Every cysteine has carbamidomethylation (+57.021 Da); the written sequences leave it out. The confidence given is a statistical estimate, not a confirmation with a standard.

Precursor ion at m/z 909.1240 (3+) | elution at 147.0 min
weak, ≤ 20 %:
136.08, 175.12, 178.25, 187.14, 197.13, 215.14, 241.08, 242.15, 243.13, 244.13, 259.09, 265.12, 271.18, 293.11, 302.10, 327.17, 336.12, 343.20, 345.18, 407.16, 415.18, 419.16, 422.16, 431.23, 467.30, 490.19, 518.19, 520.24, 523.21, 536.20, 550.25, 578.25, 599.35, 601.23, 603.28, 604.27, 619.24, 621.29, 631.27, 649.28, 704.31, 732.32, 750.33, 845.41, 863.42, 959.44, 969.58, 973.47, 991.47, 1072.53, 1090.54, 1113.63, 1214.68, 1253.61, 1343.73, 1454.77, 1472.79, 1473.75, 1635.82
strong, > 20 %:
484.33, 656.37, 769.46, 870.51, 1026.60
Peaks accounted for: 175.12 [y1+ +R] | 484.33 [y4+ +PVL] | 599.35 [y5+ +D] | 656.37 [y6+ +G] | 769.46 [y7+ +I] | 870.51 [y8+ +T] | 969.58 [y9+ +V] | 1026.60 [y10+ +G] | 1113.63 [y11+ +S] | 1214.68 [y12+ +T] | 1343.73 [y13+ +E] | 1635.82 [y15+ +YE] | 243.13 [b2+ +LE] | 415.18 [b4+ +GD] | 578.25 [b5+ +Y] | 649.28 [b6+ +A] | 750.33 [b7+ +T] | 863.42 [b8+ +I] | 991.47 [b9+ +Q] | 1090.54 [b10+ +V] | 1253.61 [b11+ +Y] | 271.18 [y2-NH3+] | 467.30 [y4-NH3+] | 1454.77 [y14-H2O+] | 631.27 [b6-H2O+] | 732.32 [b7-H2O+] | 845.41 [b8-H2O+] | 973.47 [b9-H2O+] | 1072.53 [b10-H2O+] | 215.14 [a2+] | 550.25 [a5+] | 621.29 [a6+] | 197.13 [PV internal] | 242.15 [IQ internal] | 259.09 [EE internal] | 265.12 [YE-CO internal] | 293.11 [YE internal] | 302.10 [EGD internal] | 336.12 [GDY internal] | 343.20 [TIQ internal] | 345.18 [TSGV internal] | 407.16 [GDYA internal] | 422.16 [YEE internal] | 520.24 [QVYE internal] | 523.21 [YEET internal] | 136.08 [immonium Y]
Best candidate: LEGDYATIQVYEETSGVTIGDPVLR (99%)
Modifications: none; Elemental formula: C120H189N29O43; Calculated monoisotopic mass: 2724.3494 Da; Precursor mass error: +0.3 ppm; Explained intensity: 90%; Bond coverage: 20 of 24; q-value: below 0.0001; Protein: V-type proton ATPase catalytic subunit A (vha-13, Q9XW92); Residues: 46-70; Residues whose order the peaks leave open: L1-E2, G3-D4, P22-L24

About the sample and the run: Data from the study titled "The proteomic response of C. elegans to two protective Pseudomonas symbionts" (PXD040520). The sample under study is from Caenorhabditis elegans. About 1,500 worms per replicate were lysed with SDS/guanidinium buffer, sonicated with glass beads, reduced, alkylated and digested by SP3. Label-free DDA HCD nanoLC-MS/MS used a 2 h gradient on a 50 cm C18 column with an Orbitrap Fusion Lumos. Enzymatic digestion was performed using trypsin. Instrument: Orbitrap Fusion Lumos, HCD.